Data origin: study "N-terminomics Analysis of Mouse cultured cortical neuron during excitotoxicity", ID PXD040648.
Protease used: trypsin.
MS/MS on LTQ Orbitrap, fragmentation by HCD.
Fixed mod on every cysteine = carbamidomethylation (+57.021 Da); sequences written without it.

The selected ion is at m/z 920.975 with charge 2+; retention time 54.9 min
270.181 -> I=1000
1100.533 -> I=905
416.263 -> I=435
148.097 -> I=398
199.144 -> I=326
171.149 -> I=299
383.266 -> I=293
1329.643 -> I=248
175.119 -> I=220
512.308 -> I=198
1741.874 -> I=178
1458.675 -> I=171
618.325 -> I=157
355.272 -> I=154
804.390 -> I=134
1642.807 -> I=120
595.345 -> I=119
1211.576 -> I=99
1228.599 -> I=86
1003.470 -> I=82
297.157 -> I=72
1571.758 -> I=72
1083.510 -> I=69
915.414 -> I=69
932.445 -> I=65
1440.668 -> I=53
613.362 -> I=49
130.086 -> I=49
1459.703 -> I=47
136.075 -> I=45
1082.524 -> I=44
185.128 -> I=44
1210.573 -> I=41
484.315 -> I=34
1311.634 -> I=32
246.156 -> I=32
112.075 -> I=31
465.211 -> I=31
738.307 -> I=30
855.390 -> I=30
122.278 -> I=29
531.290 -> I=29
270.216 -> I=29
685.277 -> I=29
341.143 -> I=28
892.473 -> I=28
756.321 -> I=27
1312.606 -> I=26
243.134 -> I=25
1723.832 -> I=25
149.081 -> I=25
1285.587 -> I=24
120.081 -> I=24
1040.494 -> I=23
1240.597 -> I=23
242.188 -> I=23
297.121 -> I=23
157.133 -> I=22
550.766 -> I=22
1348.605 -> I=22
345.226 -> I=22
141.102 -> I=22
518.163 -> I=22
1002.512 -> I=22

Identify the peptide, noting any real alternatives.
[Dimethyl]-AVAIETQPAQGESDAVAR
Reliability: 90%
Also possible: nothing close

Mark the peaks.
157.133: int(AI-CO), 171.149: a2, 175.119: y1, 185.128: int(AI), 199.144: b2, 242.188: a3, 243.134: int(IE), 246.156: y2, 270.181: b3, 297.157: int(QPA), 345.226: y3, 355.272: a4, 383.266: b4, 416.263: y4, 484.315: a5, 512.308: b5, 531.290: y5, 550.766: y11++, 595.345: b6-H2O, 613.362: b6, 618.325: y6, 804.390: y8, 892.473: b9-NH3, 915.414: y9-NH3, 932.445: y9, 1082.524: y11-H2O, 1083.510: y11-NH3, 1100.533: y11, 1210.573: y12-H2O, 1211.576: y12-NH3, 1228.599: y12, 1311.634: y13-H2O, 1312.606: y13-NH3, 1329.643: y13, 1440.668: y14-H2O, 1458.675: y14, 1571.758: y15, 1642.807: y16, 1741.874: y17

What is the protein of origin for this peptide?
Microtubule-associated protein 6 (Map6, Q7TSJ2), residues 60 to 77.

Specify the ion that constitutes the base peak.
m/z 270.181 is due to b3, that is, the first 3 residues (AVA), charge 1+.